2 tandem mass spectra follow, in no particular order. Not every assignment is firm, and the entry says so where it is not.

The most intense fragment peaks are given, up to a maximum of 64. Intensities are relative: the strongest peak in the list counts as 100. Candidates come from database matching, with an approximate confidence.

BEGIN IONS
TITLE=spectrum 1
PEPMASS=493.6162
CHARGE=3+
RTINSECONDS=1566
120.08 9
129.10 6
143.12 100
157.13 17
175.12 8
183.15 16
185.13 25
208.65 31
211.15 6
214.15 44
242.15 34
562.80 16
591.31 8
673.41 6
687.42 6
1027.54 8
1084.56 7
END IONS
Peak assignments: 143.12: a1 | 157.13: AL-28 internal | 175.12: y1 | 185.13: AL internal | 214.15: a2 | 242.15: b2 | 562.80: y10^2 | 687.42: y6 | 1027.54: y9
Assignment: [Carbamidomethyl]-LALPPDQAAEKLR [doubtful]

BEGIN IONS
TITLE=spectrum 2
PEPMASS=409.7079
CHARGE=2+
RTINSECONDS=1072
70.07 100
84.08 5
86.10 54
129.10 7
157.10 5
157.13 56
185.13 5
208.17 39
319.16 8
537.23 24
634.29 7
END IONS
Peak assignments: 70.07: P immonium | 84.08: K-17 immonium | 86.10: L/I immonium | 129.10: y1-18 | 157.13: a2 | 185.13: b2 | 319.16: y2 | 537.23: y4 | 634.29: y5
Assignment: AIPSMD[Carbamidomethyl]K [tentative]

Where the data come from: Proteins were subjected to digestion with trypsin. The peptides were measured on Q Exactive HF.